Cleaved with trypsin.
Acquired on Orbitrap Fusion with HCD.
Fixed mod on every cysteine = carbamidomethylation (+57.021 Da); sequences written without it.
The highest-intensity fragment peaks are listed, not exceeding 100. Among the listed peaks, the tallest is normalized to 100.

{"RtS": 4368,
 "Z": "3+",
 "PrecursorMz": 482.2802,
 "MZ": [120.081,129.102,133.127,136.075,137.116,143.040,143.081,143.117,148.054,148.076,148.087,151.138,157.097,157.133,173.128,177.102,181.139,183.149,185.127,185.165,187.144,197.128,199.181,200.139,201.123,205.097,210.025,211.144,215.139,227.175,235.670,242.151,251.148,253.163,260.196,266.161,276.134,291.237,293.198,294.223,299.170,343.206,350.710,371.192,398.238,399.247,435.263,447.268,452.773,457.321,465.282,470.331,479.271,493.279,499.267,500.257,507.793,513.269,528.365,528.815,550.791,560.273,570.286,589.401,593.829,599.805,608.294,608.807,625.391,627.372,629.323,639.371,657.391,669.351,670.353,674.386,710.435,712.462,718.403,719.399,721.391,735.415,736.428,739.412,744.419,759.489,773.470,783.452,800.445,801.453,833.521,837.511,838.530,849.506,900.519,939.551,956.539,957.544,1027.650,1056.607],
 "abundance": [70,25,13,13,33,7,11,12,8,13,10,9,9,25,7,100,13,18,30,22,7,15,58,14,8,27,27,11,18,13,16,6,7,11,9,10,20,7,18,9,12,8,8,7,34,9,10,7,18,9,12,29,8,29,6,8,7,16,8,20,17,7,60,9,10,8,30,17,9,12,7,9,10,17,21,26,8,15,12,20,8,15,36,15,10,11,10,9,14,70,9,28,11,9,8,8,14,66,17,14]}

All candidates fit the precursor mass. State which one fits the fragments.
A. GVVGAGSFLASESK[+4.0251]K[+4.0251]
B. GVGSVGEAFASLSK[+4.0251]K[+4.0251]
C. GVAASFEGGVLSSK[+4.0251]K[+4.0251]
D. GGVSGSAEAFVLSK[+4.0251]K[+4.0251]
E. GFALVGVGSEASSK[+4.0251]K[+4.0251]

Answer: E
How many b and y ions does each candidate match? 3 for A, 2 for B, 4 for C, 1 for D and 12 for E.

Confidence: confident
Peak identities: y1 (151.138), y4 (457.321), y5 (528.365), y6 (657.391), y8 (801.453), y9 (900.519), y10 (957.544), y10++ (479.271), y11 (1056.607), y11++ (528.815), b2 (205.097), b3 (276.134), y1-H2O (133.127), y8-H2O (783.452), y10-H2O (939.551), a2 (177.102), imm(F) (120.081)